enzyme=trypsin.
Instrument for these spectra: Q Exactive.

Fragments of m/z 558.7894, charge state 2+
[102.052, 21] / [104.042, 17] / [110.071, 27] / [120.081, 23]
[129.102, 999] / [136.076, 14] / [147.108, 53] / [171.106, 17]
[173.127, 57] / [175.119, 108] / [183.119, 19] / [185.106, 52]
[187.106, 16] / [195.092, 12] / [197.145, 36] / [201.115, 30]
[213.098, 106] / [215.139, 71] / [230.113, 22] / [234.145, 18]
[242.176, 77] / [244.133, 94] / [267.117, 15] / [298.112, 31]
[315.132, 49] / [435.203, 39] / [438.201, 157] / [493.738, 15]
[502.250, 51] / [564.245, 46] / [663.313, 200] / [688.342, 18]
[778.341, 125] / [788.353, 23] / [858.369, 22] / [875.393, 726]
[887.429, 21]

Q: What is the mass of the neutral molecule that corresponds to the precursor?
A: Result 1115.564 Da; calc: (m/z − 1.00728) × 2.

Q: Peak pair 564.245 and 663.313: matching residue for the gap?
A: A residue mass of 99.068, that of valine (V), matches the observed gap of 99.068.

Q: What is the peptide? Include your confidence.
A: LKPDVEMER
Chance of being right: 99%

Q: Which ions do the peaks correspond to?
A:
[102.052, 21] [unassigned] / [104.042, 17] [unassigned] / [110.071, 27] [unassigned] / [120.081, 23] [unassigned]
[129.102, 999] [unassigned] / [136.076, 14] [unassigned] / [147.108, 53] [unassigned] / [171.106, 17] [unassigned]
[173.127, 57] [unassigned] / [175.119, 108] [y1] / [183.119, 19] [unassigned] / [185.106, 52] [unassigned]
[187.106, 16] [unassigned] / [195.092, 12] [unassigned] / [197.145, 36] [unassigned] / [201.115, 30] [unassigned]
[213.098, 106] [unassigned] / [215.139, 71] [unassigned] / [230.113, 22] [unassigned] / [234.145, 18] [unassigned]
[242.176, 77] [unassigned] / [244.133, 94] [unassigned] / [267.117, 15] [unassigned] / [298.112, 31] [unassigned]
[315.132, 49] [unassigned] / [435.203, 39] [y3] / [438.201, 157] [y7^2] / [493.738, 15] [y8-17^2]
[502.250, 51] [y8^2] / [564.245, 46] [y4] / [663.313, 200] [y5] / [688.342, 18] [unassigned]
[778.341, 125] [y6] / [788.353, 23] [unassigned] / [858.369, 22] [y7-17] / [875.393, 726] [y7]
[887.429, 21] [unassigned]

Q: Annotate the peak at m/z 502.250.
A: The signal at m/z 502.250 is annotated y8^2: the last 8 residues (KPDVEMER), charge 2+.

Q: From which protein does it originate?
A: Delta(14)-sterol reductase LBR (LBR, P23913), residues 150 to 158 (not unique: other genes encoding it, 1).

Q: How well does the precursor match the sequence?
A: Computed m/z 558.7895, giving -0.2 ppm error.

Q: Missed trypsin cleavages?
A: None.